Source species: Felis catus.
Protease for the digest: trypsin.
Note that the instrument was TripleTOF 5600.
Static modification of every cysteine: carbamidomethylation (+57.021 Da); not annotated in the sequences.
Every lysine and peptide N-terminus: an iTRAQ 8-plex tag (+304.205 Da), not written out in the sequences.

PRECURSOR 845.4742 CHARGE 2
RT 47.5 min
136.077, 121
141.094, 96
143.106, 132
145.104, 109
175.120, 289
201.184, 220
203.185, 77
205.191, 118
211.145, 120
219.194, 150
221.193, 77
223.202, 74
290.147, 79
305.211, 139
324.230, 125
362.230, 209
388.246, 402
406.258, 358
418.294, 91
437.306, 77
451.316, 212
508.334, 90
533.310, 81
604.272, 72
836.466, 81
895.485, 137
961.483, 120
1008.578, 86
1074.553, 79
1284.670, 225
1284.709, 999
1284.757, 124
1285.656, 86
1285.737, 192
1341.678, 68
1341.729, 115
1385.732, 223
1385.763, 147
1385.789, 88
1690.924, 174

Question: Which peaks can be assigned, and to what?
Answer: 175.120: y1; 290.147: y2; 604.272: y5; 961.483: y8; 1284.709: y11; 406.258: b1; 324.230: PLL internal

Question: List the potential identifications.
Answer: TPLLLMLGQEDR - confident